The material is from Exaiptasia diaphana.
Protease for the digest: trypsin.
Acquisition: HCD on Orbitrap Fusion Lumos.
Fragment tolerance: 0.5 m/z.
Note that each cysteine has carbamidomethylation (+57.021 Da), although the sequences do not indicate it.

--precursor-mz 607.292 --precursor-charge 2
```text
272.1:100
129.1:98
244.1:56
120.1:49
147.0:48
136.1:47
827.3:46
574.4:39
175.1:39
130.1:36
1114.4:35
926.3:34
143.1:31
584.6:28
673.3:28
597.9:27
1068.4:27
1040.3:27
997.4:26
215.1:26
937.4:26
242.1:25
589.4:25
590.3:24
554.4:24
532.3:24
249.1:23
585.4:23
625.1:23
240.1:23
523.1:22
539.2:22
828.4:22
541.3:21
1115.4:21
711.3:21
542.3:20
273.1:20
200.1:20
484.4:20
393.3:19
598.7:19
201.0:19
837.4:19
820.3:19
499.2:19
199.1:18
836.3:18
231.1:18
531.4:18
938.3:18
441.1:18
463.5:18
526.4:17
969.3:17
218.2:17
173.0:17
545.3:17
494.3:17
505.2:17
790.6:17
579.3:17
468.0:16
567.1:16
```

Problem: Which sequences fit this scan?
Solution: EFTYVSQDPK
Est. probability: 0.99

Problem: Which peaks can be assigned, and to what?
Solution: 147.0 [y1], 244.1 [y2], 574.4 [y5], 673.3 [y6], 836.3 [y7], 937.4 [y8], 129.1 [y1-H2O], 837.4 [b7-H2O], 249.1 [a2], 120.1 [immonium F], 136.1 [immonium Y], 938.3 [y8 M+1]

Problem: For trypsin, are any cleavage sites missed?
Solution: No.

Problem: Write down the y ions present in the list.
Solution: y1, y2, y5, y6, y7 and y8.